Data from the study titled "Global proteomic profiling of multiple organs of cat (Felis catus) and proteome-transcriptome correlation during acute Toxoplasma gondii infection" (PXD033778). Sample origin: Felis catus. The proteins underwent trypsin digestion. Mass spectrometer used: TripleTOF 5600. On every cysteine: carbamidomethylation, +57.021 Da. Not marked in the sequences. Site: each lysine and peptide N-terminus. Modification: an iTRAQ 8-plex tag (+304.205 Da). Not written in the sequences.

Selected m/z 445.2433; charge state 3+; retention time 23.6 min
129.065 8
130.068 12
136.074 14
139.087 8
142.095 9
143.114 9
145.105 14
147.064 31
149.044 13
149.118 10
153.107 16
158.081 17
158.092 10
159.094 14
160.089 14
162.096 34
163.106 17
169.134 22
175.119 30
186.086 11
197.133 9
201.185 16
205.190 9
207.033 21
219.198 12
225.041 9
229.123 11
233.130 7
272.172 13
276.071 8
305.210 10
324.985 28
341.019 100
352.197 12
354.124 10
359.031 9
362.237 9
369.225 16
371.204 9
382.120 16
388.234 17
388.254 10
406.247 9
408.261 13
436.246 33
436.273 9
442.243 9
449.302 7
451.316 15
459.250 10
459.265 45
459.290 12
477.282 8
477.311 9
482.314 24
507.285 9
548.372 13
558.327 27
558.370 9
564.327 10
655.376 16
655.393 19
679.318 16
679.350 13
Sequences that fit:
1. MAGDPVANVR (firm)
PTMs: only the fixed ones | Formula: C49[13C]7H96N17[15N]O17S | Precursor mass error: -3.4 ppm | Intensity explained: 24% | Cleavages seen: 7 of 9 | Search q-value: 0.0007 | Protein match: Protein phosphatase 2 scaffold subunit Aalpha (PPP2R1A, A0ABI8AHM3) | Protein positions: 528-537 | Taxon: Felis catus | Neutral mass: 1332.708 Da
Matched peaks: 158.092 y1-NH3, 175.119 y1, 305.210 intact tag, 371.204 y3-NH3, 388.234 y3, 408.261 a1, 436.246 b1, 442.243 y4-NH3, 459.265 y4, 507.285 b2, 558.327 y5, 655.393 y6, 679.350 b4